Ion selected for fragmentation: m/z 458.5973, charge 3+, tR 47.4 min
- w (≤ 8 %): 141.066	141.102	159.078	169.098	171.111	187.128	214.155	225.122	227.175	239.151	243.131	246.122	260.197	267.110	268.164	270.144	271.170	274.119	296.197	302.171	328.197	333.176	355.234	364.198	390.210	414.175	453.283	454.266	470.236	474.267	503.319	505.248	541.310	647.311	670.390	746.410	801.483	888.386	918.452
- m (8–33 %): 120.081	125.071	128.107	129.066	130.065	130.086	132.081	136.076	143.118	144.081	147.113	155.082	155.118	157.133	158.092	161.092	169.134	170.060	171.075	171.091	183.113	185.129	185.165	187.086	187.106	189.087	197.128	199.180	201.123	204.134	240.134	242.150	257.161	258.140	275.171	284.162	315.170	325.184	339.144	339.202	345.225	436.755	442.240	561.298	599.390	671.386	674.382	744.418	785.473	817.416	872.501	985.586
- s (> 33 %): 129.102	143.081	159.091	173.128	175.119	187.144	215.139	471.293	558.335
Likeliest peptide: STVTLSWKPVQK
Match probability: 0.99
Other possibilities: none
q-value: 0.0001
Source protein: Apoptosis inhibitor 5 (Api5, O35841)
Position in protein: 437-448
Taxon: Mus musculus
Precursor neutral mass: 1372.770 Da
Annotated peaks: [(129.102, "y1-H2O"), (130.086, "y1-NH3"), (147.113, "y1"), (159.091, "imm(W)"), (161.092, "a2"), (171.075, "b2-H2O"), (189.087, "b2"), (257.161, "y2-H2O"), (270.144, "b3-H2O"), (275.171, "y2"), (284.162, "int. TVT-H2O"), (302.171, "int. TVT"), (436.755, "y7++"), (453.283, "y4-H2O"), (454.266, "y4-NH3"), (471.293, "y4"), (541.310, "b10-H2O++"), (599.390, "y5"), (785.473, "y6"), (872.501, "y7"), (985.586, "y8")]

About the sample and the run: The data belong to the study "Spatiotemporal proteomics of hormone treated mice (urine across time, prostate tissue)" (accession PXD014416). Source species: Mus musculus. Proteins were proteolysed with trypsin. MS2 spectra: HCD, acquired on Q Exactive.